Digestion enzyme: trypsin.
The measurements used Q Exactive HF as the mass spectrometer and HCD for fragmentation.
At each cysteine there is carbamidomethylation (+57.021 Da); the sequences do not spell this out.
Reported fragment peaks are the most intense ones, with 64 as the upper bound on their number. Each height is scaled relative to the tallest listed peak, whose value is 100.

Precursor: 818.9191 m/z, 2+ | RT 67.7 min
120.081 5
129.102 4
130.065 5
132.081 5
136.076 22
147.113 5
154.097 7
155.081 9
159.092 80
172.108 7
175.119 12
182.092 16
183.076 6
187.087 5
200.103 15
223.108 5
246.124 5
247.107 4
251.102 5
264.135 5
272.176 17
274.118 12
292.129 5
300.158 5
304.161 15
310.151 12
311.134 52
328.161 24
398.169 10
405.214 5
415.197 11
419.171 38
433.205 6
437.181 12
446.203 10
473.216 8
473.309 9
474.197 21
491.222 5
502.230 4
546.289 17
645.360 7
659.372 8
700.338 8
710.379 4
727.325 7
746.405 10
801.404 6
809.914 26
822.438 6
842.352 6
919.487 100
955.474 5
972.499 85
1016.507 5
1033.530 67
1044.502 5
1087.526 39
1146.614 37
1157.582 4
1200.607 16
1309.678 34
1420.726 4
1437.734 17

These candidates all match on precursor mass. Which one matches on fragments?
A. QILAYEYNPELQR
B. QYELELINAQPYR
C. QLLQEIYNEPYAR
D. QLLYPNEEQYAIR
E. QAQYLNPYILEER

Pick E, QAQYLNPYILEER. Totals of matched b and y ions: 1 for A, 2 for B, 1 for C, 1 for D and 14 for E.

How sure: very high, 99%
Interpreted peaks: 175.119 = y1, 304.161 = y2, 433.205 = y3, 546.289 = y4, 659.372 = y5, 822.438 = y6, 919.487 = y7, 1033.530 = y8, 1146.614 = y9, 1309.678 = y10, 1437.734 = y11, 200.103 = b2, 328.161 = b3, 491.222 = b4, 415.197 = y3-H2O, 1016.507 = y8-NH3, 182.092 = b2-H2O, 183.076 = b2-NH3, 310.151 = b3-H2O, 311.134 = b3-NH3, 473.216 = b4-H2O, 474.197 = b4-NH3, 700.338 = b6-H2O, 172.108 = a2, 809.914 = parent-H2O++, 264.135 = internal QY-CO, 292.129 = internal QY, 405.214 = internal QYL, 136.076 = imm(Y)